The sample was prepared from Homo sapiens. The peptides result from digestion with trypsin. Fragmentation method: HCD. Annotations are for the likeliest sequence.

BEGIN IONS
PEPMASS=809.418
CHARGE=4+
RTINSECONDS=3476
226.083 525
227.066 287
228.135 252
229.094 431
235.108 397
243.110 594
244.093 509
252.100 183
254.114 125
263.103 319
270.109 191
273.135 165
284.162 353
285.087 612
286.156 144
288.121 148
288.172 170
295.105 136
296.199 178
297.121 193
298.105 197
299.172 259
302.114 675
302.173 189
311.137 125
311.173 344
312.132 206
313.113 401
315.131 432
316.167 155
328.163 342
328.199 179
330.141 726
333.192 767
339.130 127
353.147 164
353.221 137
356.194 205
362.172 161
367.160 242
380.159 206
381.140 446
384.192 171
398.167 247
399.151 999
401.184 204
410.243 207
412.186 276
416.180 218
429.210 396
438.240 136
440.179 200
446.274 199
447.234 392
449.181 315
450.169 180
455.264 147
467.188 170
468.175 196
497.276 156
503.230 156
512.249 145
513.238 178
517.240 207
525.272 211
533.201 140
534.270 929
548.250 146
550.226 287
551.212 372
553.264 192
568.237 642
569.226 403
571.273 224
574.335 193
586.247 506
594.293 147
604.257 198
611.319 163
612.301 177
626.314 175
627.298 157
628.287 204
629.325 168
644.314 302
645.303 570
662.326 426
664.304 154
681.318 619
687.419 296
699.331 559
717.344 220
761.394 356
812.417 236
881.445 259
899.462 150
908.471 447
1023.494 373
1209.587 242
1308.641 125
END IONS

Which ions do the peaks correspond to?
333.192	y2 +WK
447.234	y3 +N
534.270	y4 +S
662.326	y5 +Q
761.394	y6 +V
908.471	y7 +F
1023.494	y8 +D
512.249	y8^2
1209.587	y9 +W
1308.641	y10 +V
244.093	b2 +QD
315.131	b3 +A
416.180	b4 +T
604.257	b6 +ST
717.344	b7 +I
316.167	y2-NH3
517.240	y4-NH3
644.314	y5-H2O
645.303	y5-NH3
226.083	b2-H2O
227.066	b2-NH3
297.121	b3-H2O
298.105	b3-NH3
398.167	b4-H2O
399.151	b4-NH3
586.247	b6-H2O
699.331	b7-H2O
812.417	b8-H2O
899.462	b9-H2O
243.110	int(GQG)
270.109	int(DAT-H2O)
284.162	int(STI-H2O)
288.121	int(DAT)
299.172	int(IGQ)
302.173	int(STI)
312.132	int(TNN-H2O)
328.163	int(NNV)
330.141	int(TNN)
356.194	int(IGQG)
362.172	int(DFV)
401.184	int(VWD)
429.210	int(TNNV)
449.181	int(WDF)
548.250	int(VWDF)

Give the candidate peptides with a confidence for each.
QDATSTIISITNNVIGQGLVWDFVQSNWK
Reliability: 99%